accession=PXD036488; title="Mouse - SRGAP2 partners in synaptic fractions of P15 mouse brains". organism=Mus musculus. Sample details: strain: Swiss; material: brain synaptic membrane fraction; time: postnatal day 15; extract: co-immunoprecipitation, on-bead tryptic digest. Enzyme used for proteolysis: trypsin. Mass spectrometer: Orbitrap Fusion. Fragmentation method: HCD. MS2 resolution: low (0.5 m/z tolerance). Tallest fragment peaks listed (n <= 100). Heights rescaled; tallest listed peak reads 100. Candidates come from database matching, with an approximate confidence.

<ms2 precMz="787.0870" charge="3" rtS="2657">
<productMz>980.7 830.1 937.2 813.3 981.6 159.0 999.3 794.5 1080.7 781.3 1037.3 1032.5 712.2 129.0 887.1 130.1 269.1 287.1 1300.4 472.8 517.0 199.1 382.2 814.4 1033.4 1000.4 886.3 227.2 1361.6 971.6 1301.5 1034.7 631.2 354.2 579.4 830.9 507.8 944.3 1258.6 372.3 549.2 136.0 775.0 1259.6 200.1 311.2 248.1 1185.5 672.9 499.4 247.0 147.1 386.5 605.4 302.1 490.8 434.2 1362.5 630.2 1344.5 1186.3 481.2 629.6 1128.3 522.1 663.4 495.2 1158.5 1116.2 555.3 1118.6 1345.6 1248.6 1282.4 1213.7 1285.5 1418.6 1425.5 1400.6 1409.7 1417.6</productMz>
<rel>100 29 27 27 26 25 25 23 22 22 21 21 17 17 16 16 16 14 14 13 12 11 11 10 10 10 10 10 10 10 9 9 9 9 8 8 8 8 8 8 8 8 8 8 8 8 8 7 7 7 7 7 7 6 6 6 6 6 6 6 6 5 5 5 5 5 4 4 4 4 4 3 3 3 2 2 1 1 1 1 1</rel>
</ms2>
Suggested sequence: AGASISTLAGLSLREGEDQKEVK, very strong, 99%
Precursor error: +0.0 ppm; Explained intensity: 39%; Bonds covered: 11 of 22; From protein: Dynactin subunit 4 (Dctn4, Q8CBY8); Position in protein: 200-222
Annotated peaks:
* 147.1 = y1 +K
* 631.2 = y5
* 1417.6 = y12
* 794.5 = y14²⁺ +GL
* 830.1 = y15²⁺ +A
* 886.3 = y16²⁺ +L
* 937.2 = y17²⁺ +T
* 980.7 = y18²⁺ +S
* 1037.3 = y19²⁺ +I
* 1080.7 = y20²⁺ +S
* 1116.2 = y21²⁺ +A
* 129.0 = b2 +AG
* 287.1 = b4 +AS
* 971.6 = y18-H2O²⁺
* 269.1 = b4-H2O
* 382.2 = b5-H2O
* 1409.7 = b15-H2O
* 781.3 = precursor-H2O³⁺